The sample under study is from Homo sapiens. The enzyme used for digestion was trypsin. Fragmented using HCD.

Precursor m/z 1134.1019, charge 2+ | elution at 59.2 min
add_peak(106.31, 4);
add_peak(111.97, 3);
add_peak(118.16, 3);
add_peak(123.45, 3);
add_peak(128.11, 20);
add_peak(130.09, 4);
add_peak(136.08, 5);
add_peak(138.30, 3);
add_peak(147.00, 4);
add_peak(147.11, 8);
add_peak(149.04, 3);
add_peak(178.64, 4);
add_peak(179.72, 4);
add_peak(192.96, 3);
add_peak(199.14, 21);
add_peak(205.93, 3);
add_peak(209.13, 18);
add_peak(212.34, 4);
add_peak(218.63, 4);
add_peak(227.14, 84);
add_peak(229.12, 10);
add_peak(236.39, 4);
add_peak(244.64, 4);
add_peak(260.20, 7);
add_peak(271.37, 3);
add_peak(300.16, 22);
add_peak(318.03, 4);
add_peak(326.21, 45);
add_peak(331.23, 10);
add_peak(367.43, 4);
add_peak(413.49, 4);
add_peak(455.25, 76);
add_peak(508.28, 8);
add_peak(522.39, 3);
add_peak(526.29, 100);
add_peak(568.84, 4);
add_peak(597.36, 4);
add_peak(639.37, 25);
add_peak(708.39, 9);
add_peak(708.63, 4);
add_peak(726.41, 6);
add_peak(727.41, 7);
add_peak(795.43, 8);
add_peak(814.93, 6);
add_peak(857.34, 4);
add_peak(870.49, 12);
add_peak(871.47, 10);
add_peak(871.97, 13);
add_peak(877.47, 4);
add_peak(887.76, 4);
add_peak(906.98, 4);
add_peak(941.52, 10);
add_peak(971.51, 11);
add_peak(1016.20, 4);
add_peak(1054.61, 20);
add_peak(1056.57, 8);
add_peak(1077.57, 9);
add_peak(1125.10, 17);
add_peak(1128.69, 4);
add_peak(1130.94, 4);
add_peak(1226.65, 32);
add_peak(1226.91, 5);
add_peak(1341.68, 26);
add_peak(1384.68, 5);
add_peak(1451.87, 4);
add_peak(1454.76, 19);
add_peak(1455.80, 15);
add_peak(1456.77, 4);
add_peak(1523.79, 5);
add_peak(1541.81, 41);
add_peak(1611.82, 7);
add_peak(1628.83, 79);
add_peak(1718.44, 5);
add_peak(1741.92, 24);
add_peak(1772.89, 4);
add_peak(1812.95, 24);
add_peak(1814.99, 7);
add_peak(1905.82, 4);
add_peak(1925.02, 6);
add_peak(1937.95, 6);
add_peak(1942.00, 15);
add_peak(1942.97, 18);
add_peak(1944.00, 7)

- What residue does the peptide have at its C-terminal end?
  Residue: lysine (K).

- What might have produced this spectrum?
  (+42.01)-LAVEALSSLDGDLAGRYYALK
ID confidence: 99%

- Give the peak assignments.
  147.11 y1 +K, 260.20 y2 +L, 331.23 y3 +A, 870.49 y7, 941.52 y8 +A, 1054.61 y9 +L, 1226.65 y11 +GD, 1341.68 y12 +D, 1541.81 y14 +SL, 1628.83 y15 +S, 814.93 y15++, 1741.92 y16 +L, 871.47 y16++, 1812.95 y17 +A, 906.98 y17++, 1942.00 y18 +E, 971.51 y18++, 1056.57 y20++ +AV, 227.14 b2 +(+42.01)-LA, 326.21 b3 +V, 455.25 b4 +E, 526.29 b5 +A, 639.37 b6 +L, 726.41 b7 +S, 1454.76 b15, 130.09 y1-NH3, 1523.79 y14-H2O, 1611.82 y15-NH3, 209.13 b2-H2O, 508.28 b5-H2O, 708.39 b7-H2O, 795.43 b8-H2O, 128.11 a1, 199.14 a2, 1125.10 p-H2O++, 229.12 int(VE), 300.16 int(AVE), 136.08 imm(Y), 871.97 y16++ isotope

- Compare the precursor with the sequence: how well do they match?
  The expected m/z is 1134.0995, making the error +2.1 ppm.

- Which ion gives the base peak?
  The ion b5 accounts for m/z 526.29: the first 5 residues (LAVEA), charge 1+.

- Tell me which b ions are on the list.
  b2, b3, b4, b5, b6, b7 and b15.

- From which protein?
  Creatine kinase B-type (CKB, P12277), residues 157 to 177.